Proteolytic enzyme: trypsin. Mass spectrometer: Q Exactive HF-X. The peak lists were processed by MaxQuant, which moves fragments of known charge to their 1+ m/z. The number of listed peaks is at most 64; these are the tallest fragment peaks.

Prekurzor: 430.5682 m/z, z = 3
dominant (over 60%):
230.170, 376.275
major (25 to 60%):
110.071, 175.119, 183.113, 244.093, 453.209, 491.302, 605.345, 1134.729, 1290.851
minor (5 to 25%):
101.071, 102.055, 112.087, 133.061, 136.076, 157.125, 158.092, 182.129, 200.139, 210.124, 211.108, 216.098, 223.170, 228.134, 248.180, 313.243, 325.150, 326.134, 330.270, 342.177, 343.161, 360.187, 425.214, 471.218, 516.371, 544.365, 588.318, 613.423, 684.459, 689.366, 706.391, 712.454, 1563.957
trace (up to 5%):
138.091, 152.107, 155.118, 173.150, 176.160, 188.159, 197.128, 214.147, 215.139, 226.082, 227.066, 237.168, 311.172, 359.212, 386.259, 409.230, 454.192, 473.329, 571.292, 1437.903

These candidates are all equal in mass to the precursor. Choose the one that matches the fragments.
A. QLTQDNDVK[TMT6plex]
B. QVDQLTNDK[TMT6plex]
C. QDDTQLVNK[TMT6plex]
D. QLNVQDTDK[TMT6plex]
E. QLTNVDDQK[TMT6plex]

Pick B, QVDQLTNDK[TMT6plex]. Matched fragment ions of the b and y series: 1 for A, 7 for B, 2 for C, 2 for D and 1 for E.

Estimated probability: 99%
Fragment matches: a1 (101.071), a2 (200.139), b2-H2O (210.124), b2-NH3 (211.108), b2 (228.134), intact tag (230.170), b3-H2O (325.150), b3-NH3 (326.134), b3 (343.161), y1 (376.275), b4-H2O (453.209), b4-NH3 (454.192), b4 (471.218), y2 (491.302), y3-NH3 (588.318), y3 (605.345), y4-NH3 (689.366), y4 (706.391)